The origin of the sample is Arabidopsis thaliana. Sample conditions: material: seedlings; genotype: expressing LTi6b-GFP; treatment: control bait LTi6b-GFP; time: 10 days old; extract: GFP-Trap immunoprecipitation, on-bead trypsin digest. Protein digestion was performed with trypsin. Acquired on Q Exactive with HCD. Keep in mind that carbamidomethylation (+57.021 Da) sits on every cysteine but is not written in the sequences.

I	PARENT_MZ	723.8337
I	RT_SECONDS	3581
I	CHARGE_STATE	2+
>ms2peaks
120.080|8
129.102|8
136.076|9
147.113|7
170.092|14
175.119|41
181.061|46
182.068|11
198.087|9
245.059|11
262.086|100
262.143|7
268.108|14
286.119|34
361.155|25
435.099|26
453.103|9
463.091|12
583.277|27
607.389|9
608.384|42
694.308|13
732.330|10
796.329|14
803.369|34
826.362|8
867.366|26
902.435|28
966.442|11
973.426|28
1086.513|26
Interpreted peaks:
147.113,y1
262.143,y2
583.277,y5
826.362,y7
973.426,y8
1086.513,y9
262.086,b2
361.155,b3
129.102,y1-H2O
694.308,y6-NH3
198.087,b2-CH4SO
245.059,b2-NH3
120.080,imm. F
136.076,imm. Y
Peptide call: NM[Oxidation]VLFDQGTYDK [99%]
Modified residues: oxidation on M2 | Formula: C63H95N15O22S | Theoretical neutral mass: 1445.6497 Da | Error: +2.2 ppm | Share of listed intensity explained: 43% | Cleavages seen: 7 of 11 | Cleavage: one end was not made by the enzyme | Stretches of unproven order: N1-M2, D6-Q7, G8-Y10